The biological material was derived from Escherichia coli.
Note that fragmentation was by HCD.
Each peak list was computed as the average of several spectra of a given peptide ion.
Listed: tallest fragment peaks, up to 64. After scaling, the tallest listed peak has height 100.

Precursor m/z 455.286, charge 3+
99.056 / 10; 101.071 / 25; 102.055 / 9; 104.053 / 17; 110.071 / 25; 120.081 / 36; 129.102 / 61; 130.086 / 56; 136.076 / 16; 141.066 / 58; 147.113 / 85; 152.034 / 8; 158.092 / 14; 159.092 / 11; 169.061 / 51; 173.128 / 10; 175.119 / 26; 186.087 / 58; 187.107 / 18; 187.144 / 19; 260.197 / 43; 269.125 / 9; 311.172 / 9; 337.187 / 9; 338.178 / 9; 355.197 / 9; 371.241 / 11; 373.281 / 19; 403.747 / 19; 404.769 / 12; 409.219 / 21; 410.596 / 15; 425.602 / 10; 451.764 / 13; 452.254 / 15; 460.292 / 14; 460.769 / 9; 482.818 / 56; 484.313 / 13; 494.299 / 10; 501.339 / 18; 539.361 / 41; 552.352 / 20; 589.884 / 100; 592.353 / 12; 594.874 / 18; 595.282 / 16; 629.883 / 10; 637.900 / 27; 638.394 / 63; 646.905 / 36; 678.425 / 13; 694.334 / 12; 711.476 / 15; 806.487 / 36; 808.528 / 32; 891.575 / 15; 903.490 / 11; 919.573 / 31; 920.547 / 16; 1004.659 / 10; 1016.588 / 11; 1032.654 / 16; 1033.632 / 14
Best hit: ANTIRPPLQLIK - very high
Modifications: none
Formula: C62H110N18O16
Intensity explained: 56%
Bonds covered: 10 of 11
Source protein: Phosphate acetyltransferase (pta, P0A9M8)
Protein positions: 518-529
Taxon: Escherichia coli
Marked peaks: 101.071 is Imm-Q; 129.102 is y1-18; 130.086 is y1-17; 147.113 is y1; 158.092 is a2; 169.061 is b2-17; 186.087 is b2; 187.144 is y3(2+); 260.197 is y2; 269.125 is b3-18; 371.241 is int. TIR; 373.281 is y3; 404.769 is y7(2+); 482.818 is y8(2+); 484.313 is y4-17; 501.339 is y4; 539.361 is y9(2+); 589.884 is y10(2+); 637.900 is y11-18(2+); 638.394 is y11-17(2+); 646.905 is y11(2+); 711.476 is y6; 808.528 is y7